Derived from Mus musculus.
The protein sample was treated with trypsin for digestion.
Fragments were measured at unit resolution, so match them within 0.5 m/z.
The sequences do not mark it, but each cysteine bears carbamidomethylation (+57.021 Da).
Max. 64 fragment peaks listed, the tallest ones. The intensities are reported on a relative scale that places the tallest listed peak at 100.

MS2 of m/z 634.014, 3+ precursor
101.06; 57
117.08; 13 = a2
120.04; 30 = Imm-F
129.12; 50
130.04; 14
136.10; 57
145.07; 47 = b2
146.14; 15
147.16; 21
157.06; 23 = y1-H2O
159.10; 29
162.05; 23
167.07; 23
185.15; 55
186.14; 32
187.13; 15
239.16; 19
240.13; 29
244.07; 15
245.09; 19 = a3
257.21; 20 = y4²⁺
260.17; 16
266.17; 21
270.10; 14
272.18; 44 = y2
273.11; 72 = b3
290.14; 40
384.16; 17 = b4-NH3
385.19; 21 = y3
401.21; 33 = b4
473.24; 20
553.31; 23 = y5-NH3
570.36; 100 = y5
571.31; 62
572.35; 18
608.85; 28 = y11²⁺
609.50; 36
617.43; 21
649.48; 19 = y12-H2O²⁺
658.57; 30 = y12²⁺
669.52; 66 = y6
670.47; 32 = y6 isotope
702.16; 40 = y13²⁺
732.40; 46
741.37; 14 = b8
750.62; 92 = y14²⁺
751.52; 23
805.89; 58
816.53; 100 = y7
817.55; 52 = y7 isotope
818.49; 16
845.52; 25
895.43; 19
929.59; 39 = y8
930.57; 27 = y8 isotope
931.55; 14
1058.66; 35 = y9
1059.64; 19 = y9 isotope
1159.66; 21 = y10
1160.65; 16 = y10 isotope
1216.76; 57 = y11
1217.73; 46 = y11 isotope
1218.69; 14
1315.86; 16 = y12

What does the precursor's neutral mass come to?
Neutral mass = 3 × (m/z − 1.00728) = 1899.020 Da.

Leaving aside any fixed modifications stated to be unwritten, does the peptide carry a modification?
Modifications to report: none.

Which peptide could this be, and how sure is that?
SGQQPSVGTEIFVGKIPR
Chance of being right: 0.99

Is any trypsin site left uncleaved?
1, C-terminal to K15.

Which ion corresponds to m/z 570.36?
The identity of the m/z 570.36 peak is y5: the last 5 residues (GKIPR), charge 1+.

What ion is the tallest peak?
m/z 816.53 is labelled y7, which refers to the last 7 residues (FVGKIPR), charge 1+.